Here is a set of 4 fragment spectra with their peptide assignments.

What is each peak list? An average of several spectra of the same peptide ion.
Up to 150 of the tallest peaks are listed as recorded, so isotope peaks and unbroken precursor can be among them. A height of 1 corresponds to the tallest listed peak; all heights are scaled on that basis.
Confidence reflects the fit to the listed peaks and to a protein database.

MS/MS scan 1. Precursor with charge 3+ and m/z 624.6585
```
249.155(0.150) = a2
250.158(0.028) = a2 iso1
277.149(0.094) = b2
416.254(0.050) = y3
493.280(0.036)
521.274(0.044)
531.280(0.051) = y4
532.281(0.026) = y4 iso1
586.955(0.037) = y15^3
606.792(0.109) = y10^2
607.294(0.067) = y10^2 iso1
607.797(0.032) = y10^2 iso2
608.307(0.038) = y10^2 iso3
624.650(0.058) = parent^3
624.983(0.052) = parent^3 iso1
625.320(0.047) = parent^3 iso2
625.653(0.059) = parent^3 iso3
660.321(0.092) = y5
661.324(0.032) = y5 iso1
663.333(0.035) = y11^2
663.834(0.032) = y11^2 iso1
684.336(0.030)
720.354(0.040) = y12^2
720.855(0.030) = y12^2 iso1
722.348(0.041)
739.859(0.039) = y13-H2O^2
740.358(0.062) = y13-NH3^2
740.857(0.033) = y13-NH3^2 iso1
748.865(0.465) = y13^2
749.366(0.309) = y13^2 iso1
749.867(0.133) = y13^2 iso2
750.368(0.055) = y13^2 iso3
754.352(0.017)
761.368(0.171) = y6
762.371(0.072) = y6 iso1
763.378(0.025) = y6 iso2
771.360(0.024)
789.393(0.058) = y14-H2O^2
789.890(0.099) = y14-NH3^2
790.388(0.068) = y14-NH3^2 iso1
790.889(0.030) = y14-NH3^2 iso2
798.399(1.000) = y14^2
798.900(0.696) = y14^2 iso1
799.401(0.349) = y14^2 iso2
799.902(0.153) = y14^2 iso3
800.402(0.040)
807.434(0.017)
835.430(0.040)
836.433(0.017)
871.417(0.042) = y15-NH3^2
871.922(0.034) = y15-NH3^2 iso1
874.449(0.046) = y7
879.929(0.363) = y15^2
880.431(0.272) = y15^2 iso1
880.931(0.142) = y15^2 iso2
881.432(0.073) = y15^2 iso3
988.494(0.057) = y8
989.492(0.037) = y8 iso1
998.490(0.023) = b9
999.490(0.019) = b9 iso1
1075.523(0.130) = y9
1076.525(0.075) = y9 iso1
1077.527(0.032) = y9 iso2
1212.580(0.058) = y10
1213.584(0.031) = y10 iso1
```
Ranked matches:
1. LYVGNLHSNITEDQLR	99%
Modifications: none; Chemical formula: C81H130N24O27; Intensity explained: 95%; Order taken from the database: Q14-R16

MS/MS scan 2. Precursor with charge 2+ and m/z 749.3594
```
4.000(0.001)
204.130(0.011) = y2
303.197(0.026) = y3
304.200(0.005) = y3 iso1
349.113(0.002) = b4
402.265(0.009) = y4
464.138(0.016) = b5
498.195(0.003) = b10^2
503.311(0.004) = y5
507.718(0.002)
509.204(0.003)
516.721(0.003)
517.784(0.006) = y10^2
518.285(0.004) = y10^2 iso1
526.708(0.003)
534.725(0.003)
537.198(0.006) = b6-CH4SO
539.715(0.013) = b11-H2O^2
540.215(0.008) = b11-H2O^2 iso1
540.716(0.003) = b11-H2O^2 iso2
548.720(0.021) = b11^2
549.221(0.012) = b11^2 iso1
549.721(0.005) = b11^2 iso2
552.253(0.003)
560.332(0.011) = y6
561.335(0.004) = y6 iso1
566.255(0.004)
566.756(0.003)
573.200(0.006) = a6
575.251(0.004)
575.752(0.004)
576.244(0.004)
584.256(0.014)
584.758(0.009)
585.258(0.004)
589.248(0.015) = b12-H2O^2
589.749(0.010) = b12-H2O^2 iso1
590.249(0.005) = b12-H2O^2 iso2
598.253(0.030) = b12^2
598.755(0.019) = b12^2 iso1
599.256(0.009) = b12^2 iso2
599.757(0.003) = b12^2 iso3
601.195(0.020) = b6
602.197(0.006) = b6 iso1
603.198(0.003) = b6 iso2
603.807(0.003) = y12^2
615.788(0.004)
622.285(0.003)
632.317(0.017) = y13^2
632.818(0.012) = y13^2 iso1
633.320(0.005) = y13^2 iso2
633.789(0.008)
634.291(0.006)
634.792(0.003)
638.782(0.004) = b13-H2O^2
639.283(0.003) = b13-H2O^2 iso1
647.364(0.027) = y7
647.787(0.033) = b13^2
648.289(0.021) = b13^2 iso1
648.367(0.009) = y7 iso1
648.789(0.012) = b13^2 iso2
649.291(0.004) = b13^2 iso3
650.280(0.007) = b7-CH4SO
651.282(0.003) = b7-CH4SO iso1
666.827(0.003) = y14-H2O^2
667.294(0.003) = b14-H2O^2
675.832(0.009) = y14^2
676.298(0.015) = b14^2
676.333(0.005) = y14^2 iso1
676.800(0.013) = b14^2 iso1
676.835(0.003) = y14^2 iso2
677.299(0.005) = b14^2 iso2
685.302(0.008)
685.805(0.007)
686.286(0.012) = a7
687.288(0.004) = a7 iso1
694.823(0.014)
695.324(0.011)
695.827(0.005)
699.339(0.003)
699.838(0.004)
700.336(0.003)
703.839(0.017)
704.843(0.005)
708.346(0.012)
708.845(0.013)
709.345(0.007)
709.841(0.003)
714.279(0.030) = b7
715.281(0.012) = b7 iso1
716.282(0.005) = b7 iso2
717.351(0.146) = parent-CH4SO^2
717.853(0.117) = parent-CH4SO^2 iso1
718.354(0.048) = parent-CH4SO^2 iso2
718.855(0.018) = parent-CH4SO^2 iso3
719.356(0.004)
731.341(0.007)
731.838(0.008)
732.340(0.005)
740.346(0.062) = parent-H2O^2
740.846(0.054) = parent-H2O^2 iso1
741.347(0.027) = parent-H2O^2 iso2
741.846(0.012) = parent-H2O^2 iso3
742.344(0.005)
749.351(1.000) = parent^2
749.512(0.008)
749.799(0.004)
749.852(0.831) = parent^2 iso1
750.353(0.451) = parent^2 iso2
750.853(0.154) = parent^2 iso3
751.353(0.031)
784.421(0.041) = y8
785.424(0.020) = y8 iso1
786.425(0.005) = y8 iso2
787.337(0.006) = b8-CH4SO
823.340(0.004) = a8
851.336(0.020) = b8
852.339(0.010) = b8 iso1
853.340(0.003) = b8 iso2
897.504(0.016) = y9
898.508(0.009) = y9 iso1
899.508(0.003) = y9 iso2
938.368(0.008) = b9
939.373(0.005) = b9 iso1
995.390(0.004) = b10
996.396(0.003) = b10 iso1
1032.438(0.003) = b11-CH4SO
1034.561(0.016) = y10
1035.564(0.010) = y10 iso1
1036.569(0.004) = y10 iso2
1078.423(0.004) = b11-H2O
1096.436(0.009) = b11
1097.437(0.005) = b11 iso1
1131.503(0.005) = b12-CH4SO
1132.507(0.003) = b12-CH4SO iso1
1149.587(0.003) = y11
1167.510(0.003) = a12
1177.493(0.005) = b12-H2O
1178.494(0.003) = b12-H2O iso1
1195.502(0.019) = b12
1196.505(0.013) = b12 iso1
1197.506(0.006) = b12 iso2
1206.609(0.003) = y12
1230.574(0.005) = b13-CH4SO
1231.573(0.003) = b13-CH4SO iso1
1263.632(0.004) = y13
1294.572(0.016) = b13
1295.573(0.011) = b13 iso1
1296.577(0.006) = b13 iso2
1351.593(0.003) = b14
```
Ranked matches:
1. M[Oxidation]SGGDHIHSGTVVGK	99%
Modifications: oxidation on M1; Chemical formula: C61H100N20O22S; Intensity explained: 93%; Protein match: Ribulose bisphosphate carboxylase large chain (rbcL, P00874); Organism: Zea mays; Order taken from the database: none

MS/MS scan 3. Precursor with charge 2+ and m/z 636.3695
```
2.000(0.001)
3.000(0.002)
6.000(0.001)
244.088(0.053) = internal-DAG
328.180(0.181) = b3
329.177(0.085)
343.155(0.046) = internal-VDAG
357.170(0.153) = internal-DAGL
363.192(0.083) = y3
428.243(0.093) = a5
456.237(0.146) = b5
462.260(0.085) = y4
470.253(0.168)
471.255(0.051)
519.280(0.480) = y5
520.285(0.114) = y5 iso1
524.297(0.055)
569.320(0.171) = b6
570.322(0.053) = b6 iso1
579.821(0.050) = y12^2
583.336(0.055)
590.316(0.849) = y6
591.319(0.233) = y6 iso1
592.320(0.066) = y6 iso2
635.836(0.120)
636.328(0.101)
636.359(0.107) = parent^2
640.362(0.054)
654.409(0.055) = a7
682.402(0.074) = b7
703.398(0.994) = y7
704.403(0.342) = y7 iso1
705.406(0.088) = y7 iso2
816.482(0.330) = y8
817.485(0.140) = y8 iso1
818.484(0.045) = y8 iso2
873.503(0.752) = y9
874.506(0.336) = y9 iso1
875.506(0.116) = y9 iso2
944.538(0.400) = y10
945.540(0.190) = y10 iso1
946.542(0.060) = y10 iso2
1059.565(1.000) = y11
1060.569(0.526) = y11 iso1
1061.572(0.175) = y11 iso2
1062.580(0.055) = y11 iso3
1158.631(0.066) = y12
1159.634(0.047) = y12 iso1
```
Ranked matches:
1. LVDAGLLAGVSTR	99%
Modifications: none; Chemical formula: C55H98N16O18; Intensity explained: 93%; Order taken from the database: S11-R13

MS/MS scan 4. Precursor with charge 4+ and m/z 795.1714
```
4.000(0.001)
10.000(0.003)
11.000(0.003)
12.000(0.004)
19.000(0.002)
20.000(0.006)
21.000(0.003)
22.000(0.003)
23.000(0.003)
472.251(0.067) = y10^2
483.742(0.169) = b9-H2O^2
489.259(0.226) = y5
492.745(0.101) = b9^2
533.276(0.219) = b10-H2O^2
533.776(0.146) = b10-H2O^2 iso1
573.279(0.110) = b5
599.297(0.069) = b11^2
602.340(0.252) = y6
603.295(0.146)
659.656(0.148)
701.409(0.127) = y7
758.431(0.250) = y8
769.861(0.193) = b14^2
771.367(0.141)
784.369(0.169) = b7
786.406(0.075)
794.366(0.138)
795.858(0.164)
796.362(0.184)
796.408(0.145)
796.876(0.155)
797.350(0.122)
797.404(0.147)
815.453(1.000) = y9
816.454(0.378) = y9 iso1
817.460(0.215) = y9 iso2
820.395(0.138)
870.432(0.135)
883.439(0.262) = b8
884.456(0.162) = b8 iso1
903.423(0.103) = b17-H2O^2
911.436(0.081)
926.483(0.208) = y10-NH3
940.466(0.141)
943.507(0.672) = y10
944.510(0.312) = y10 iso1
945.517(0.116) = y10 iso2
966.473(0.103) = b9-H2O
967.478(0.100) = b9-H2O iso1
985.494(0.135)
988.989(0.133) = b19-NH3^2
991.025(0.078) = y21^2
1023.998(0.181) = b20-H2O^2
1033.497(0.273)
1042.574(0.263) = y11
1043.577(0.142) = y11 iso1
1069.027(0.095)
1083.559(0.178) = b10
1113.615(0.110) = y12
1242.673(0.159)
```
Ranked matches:
1. LTDKDPNVTVNPDEVVSLGAAVQGGVLAGDVK	90%
Modifications: none; Chemical formula: C137H229N37O49; Intensity explained: 71%; Order taken from the database: L1-D5, P6-N7, P12-E14, V15-A20, A28-K32

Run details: Taxon: Zea mays. Precursor fragmentation: CID.